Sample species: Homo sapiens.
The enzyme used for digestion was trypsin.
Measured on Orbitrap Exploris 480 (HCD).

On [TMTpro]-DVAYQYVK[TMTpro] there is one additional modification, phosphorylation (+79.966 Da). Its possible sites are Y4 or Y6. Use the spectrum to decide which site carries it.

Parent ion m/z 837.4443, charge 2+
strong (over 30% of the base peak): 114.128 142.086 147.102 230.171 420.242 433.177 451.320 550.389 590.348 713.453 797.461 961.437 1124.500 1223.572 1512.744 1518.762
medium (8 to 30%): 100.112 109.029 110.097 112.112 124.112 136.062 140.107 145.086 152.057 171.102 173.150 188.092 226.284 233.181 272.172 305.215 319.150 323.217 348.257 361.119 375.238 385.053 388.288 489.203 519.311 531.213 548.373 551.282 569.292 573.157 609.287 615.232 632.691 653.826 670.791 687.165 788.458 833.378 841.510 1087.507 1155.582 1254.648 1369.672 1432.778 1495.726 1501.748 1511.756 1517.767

Y4 fits y3 at 713.453, b4 at 833.378 and b5 at 961.437; the alternative, Y6, fails to. So it is Y4: [TMTpro]-DVAY[Phospho]QYVK[TMTpro].

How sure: confident
Matched peaks: 451.320 is y1 | 420.242 is b1 | 961.437 is b5 | 1124.500 is b6 | 550.389 is y2 | 713.453 is y3 | 590.348 is b3 | 1223.572 is b7 | 833.378 is b4 | 519.311 is b2 | 1155.582 is y6 | 305.215 is tag ion | 1254.648 is y7 | 788.458 is prec-H3PO4++ | 841.510 is y4